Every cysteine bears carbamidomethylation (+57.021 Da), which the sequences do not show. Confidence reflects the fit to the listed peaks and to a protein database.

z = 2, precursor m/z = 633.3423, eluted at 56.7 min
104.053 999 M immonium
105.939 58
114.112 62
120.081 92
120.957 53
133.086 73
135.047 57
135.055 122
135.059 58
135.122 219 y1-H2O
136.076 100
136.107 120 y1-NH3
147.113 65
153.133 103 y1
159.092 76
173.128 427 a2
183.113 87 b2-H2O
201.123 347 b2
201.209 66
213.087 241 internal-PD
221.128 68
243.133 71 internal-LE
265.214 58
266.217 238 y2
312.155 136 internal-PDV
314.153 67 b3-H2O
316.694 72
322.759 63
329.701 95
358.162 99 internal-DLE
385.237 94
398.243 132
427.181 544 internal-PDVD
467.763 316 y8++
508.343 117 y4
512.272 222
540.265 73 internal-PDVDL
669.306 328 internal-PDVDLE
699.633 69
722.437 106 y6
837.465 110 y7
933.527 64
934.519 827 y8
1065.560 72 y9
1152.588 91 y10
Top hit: ISMPDVDLELK(+6.02) - 99%
Modified residues: a heavy SILAC label on K11 | Chemical formula: C49[13C]6H94N12O19S | Monoisotopic mass: 1264.6680 Da | Mass error: +1.6 ppm | Explained intensity: 76% | Cleavages seen: 8 of 10 | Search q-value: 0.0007 | Measured neutral mass: 1264.670 Da | Residues the ladder does not order: V6-D7, L8-E9

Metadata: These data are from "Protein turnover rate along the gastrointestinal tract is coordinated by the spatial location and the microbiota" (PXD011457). Sample species: Mus musculus. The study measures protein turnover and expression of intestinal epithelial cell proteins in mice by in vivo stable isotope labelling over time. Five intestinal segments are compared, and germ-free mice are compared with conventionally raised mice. Sample details: treatment: germ-free. Proteins were cut into peptides with trypsin. Fragmentation | HCD.